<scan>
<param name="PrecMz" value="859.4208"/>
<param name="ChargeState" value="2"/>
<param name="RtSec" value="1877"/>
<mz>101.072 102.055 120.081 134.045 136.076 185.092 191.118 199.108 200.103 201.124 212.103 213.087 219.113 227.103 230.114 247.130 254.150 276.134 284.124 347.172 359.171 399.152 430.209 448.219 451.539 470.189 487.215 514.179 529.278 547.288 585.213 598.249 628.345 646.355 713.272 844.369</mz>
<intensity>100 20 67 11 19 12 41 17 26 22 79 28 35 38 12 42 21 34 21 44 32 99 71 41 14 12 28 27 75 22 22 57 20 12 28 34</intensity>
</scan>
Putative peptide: AFQTVVLDPEGDAQID
Confidence: confident
Modified residues: none | Elemental formula: C75H116N18O28 | Error: +3.7 ppm | Intensity explained: 85% | Backbone bonds with an ion: 8 of 15 | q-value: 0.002 | Protein: Cartilage oligomeric matrix protein (COMP, P49747) | Location: 533-548 | Species: Homo sapiens | Observed mass: 1716.827 Da | Order taken from the database: A1-F2, L7-D8, P9-Q14
Fragment assignments: 101.072 imm(Q), 102.055 imm(E), 120.081 imm(F), 134.045 y(1), 185.092 int. DP-CO, 191.118 a(2), 199.108 int. PE-CO, 200.103 int. AQ, 201.124 int. TV, 212.103 int. QT-H2O, 213.087 int. DP, 219.113 b(2), 227.103 int. PE, 230.114 int. QT, 247.130 y(2), 276.134 int. FQ, 284.124 int. PEG, 347.172 b(3), 399.152 int. DPEG, 430.209 b(4)-H2O, 448.219 b(4), 470.189 int. PEGDA, 529.278 b(5)-H2O, 547.288 b(5), 598.249 int. PEGDAQ, 628.345 b(6)-H2O, 646.355 b(6), 844.369 y(8)

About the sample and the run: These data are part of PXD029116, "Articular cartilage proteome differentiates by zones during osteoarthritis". Organism of origin: Homo sapiens. Proteomes of human articular cartilage were compared between superficial, middle and deep zones. Cartilage came from osteoarthritis patients and from normal donors. The design supports zone comparisons within the cartilage. Experimental condition: material: articular cartilage; extract: middle zone. Digested with trypsin. MS instrument: Q Exactive.